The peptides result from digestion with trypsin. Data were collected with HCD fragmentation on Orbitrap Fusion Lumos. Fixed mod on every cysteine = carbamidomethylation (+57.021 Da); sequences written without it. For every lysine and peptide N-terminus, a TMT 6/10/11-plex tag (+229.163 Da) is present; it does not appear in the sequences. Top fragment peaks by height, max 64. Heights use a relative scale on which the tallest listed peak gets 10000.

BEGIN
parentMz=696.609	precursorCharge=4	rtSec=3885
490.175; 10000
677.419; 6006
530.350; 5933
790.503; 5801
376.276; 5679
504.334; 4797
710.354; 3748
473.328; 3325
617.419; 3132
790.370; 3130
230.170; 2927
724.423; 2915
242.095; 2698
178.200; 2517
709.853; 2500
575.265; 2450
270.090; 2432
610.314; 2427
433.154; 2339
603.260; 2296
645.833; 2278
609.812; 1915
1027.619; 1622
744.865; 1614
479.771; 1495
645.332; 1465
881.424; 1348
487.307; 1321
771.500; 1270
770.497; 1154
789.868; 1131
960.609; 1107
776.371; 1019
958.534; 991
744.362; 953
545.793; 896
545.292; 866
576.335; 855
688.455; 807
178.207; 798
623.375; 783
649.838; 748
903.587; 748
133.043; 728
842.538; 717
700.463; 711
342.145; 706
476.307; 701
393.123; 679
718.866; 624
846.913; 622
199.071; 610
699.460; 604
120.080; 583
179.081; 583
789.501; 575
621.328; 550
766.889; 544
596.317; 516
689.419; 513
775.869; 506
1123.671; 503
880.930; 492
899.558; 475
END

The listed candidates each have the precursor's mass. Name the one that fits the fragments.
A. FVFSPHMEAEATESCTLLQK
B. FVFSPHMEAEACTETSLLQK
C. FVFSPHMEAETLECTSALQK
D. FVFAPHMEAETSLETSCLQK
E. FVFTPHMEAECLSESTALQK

FVFTPHMEAECLSESTALQK, option E. Matched ions (b and y): 5 for A, 5 for B, 6 for C, 5 for D and 15 for E.

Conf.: 99%
Assignments: 376.276 = y1 | 504.334 = y2 | 617.419 = y3 | 688.455 = y4 | 789.501 = y5 | 476.307 = b2 | 623.375 = b3 | 724.423 = b4 | 958.534 = b6 | 479.771 = b6++ | 545.292 = b7++ | 609.812 = b8++ | 645.332 = b9++ | 709.853 = b10++ | 789.868 = b11++ | 487.307 = y2-NH3 | 771.500 = y5-H2O | 120.080 = immonium F | 133.043 = immonium C(cam) | 230.170 = intact tag | 545.793 = b7++ M+1 | 610.314 = b8++ M+1 | 645.833 = b9++ M+1 | 710.354 = b10++ M+1